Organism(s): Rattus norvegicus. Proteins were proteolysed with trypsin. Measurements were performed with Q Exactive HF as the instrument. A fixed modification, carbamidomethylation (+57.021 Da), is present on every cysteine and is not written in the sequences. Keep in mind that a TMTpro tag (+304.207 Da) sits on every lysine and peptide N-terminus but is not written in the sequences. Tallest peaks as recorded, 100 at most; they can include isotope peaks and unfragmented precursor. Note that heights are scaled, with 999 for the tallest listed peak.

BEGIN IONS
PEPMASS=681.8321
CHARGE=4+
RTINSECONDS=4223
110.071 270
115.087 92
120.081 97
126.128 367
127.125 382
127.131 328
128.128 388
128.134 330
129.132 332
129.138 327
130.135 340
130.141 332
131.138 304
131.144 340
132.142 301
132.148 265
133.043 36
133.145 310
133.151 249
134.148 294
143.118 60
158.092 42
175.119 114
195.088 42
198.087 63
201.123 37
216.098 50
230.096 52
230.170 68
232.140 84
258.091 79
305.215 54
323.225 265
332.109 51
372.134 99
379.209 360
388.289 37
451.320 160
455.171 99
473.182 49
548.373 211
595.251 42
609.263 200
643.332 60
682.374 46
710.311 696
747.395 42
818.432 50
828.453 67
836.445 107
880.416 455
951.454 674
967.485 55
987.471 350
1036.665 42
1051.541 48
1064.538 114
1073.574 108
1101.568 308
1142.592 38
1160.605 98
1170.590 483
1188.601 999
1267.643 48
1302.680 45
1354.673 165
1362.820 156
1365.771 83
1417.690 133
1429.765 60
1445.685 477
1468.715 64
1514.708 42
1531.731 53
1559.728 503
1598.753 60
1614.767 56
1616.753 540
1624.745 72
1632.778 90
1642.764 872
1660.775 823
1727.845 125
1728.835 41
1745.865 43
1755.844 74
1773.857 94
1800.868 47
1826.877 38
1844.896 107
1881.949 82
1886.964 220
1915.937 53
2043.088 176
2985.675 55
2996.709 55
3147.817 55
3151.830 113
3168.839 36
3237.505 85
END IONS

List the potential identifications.
HGESICLSPCNTLAAVTDDFGR, 99%

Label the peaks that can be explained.
175.12 is y1; 232.14 is y2; 379.21 is y3; 609.26 is y5; 710.31 is y6; 880.42 is y8; 951.45 is y9; 1064.54 is y10; 828.45 is b5; 1101.57 is b7; 1188.60 is b8; 643.33 is b9²⁺; 1445.69 is b10; 1559.73 is b11; 1660.78 is b12; 1773.86 is b13; 1844.90 is b14; 1915.94 is b15; 158.09 is y1-NH3; 1170.59 is b8-H2O; 1267.64 is b9-H2O; 1642.76 is b12-H2O; 1755.84 is b13-H2O; 1826.88 is b14-H2O; 1073.57 is a7; 1160.61 is a8; 1417.69 is a10; 1531.73 is a11; 1632.78 is a12; 1745.87 is a13; 198.09 is int. NT-H2O; 201.12 is int. SI; 216.10 is int. NT; 230.10 is int. PC-CO; 258.09 is int. PC; 332.11 is int. TDD; 372.13 is int. PCN; 473.18 is int. PCNT; 110.07 is immonium H; 120.08 is immonium F; 133.04 is immonium C(cam); 305.22 is whole tag; 126.13 is reporter; 127.13 is reporter; 127.13 is reporter; 128.13 is reporter; 128.13 is reporter; 129.13 is reporter; 129.14 is reporter; 130.14 is reporter; 130.14 is reporter; 131.14 is reporter; 131.14 is reporter; 132.14 is reporter; 132.15 is reporter; 133.15 is reporter; 133.15 is reporter; 134.15 is reporter

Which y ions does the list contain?
y1, y2, y3, y5, y6, y8, y9 and y10.

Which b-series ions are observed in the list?
b5, b7, b8, b9, b10, b11, b12, b13, b14 and b15.